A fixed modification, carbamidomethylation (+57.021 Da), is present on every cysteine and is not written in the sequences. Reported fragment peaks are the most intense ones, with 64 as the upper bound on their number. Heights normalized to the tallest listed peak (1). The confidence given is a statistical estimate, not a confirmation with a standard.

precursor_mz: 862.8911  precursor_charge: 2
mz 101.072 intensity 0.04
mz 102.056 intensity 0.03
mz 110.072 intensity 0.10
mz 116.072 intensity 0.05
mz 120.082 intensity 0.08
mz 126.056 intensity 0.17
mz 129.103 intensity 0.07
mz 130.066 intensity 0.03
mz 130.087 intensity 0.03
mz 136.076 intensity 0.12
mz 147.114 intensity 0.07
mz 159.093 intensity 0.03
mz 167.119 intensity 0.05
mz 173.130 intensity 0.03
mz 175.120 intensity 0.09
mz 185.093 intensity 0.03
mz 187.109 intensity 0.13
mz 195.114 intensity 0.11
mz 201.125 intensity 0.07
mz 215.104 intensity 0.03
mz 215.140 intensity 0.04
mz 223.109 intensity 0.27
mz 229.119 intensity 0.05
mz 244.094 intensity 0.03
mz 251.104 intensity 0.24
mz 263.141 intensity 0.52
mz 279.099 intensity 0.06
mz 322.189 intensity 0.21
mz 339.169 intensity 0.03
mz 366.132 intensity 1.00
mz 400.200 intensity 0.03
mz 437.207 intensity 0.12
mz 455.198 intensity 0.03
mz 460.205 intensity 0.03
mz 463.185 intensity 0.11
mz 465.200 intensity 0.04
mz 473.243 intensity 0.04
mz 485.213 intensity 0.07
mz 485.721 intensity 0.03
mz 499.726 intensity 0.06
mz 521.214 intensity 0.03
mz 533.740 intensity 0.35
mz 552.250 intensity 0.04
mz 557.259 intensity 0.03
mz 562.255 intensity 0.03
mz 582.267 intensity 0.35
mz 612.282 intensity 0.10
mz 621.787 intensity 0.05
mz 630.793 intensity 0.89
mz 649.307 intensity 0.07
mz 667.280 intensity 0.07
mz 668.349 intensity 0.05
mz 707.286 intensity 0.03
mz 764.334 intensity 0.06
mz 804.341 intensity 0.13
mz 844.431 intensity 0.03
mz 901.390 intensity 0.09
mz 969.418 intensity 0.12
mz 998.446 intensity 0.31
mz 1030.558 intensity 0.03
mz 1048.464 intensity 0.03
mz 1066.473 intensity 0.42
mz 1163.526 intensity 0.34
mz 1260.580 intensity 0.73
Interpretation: SYDVPPPPMEPDHPF, confident
Mods: none; Formula: C80H109N17O24S; Monoisotopic mass: 1723.7552 Da; Precursor mass error: +7.2 ppm; Explained intensity: 76%; Bond coverage: 9 of 14
Interpreted peaks: 102.06 imm(E) | 110.07 imm(H) | 120.08 imm(F) | 136.08 imm(Y) | 167.12 int PP-CO | 187.11 int DV-CO | 195.11 int PP | 215.10 int DV | 223.11 a2+ | 251.10 b2+ | 263.14 y2+ | 279.10 int YD | 366.13 b3+ | 400.20 y3+ | 437.21 a4+ | 455.20 int PPME | 465.20 b4+ | 485.21 y8++ | 533.74 y9++ | 552.25 int PPPME | 562.26 b5+ | 582.27 y10++ | 612.28 y5+ | 621.79 y11-H2O++ | 630.79 y11++ | 649.31 int PPPPME | 667.28 int PPMEPD | 707.29 int PMEPDH | 969.42 y8+ | 1048.46 y9-H2O+ | 1066.47 y9+ | 1163.53 y10+ | 1260.58 y11+

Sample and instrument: Sample organism: Homo sapiens. The sample: material: saliva; clinical group: healthy; fraction: 3. Fragmented using HCD.